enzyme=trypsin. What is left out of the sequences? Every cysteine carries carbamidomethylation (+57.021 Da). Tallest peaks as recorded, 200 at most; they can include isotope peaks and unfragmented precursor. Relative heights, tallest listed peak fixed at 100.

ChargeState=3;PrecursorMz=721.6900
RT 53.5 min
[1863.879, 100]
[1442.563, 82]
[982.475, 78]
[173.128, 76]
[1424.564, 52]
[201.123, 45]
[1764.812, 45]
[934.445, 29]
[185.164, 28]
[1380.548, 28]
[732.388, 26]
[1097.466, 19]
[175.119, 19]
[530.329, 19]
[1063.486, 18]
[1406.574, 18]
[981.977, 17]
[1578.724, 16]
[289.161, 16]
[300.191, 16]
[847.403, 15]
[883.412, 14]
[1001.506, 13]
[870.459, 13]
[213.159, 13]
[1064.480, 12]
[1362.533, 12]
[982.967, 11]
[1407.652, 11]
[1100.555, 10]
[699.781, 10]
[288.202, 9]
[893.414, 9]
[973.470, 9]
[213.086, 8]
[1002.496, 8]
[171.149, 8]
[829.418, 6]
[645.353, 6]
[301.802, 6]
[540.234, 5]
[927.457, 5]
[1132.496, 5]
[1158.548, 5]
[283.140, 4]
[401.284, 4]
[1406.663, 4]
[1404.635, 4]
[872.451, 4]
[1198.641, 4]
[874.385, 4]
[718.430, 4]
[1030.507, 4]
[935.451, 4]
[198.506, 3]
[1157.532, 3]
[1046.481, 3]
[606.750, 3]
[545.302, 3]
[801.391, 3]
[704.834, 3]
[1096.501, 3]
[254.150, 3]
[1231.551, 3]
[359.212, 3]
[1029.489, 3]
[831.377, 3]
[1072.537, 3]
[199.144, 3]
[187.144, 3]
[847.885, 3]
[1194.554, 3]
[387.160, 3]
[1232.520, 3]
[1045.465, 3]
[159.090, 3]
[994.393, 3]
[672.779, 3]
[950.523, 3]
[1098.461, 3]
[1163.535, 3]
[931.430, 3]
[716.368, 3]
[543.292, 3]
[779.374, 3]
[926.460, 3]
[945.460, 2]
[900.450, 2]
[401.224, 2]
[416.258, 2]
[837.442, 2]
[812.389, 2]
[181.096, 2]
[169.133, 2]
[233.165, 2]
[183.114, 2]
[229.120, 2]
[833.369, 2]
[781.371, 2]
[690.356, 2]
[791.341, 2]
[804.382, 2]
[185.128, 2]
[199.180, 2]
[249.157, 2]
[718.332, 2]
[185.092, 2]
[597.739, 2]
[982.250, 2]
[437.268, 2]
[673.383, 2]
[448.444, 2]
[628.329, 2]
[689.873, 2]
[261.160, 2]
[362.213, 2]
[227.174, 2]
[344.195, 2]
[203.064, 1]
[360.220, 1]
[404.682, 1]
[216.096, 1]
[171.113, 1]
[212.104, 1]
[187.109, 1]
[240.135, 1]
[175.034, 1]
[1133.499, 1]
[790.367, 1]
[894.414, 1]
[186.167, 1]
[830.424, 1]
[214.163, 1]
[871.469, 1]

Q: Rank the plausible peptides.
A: SIVVADREMVESDSDEILR - 99%

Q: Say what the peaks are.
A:
m/z 175.119: y(1)
m/z 288.202: y(2)
m/z 401.284: y(3)
m/z 530.329: y(4)
m/z 645.353: y(5)
m/z 732.388: y(6)
m/z 847.403: y(7)
m/z 934.445: y(8)
m/z 1063.486: y(9)
m/z 1578.724: y(13)
m/z 1764.812: y(15)
m/z 1863.879: y(16)
m/z 981.977: y(17)²⁺
m/z 201.123: b(2)
m/z 300.191: b(3)
m/z 870.459: b(8)
m/z 1001.506: b(9)
m/z 628.329: y(5)-NH3
m/z 1045.465: y(9)-H2O
m/z 1404.635: y(12)-H2O
m/z 781.371: y(13)-NH3²⁺
m/z 874.385: y(15)-NH3²⁺
m/z 973.470: y(17)-NH3²⁺
m/z 183.114: b(2)-H2O
m/z 362.213: b(7)-H2O²⁺
m/z 173.128: a(2)
m/z 171.113: int VA
m/z 171.149: int VV-CO
m/z 185.164: int IV-CO
m/z 199.144: int VV
m/z 199.180: int IL-CO
m/z 203.064: int SD
m/z 213.159: int IV
m/z 227.174: int IL
m/z 186.167: int IV-CO M+1
m/z 214.163: int IV M+1
m/z 871.469: b(8) M+1
m/z 935.451: y(8) M+1

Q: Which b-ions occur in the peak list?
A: b2, b3, b8 and b9.

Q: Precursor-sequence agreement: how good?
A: From the calculated m/z, 721.6914, an error of -2.0 ppm follows.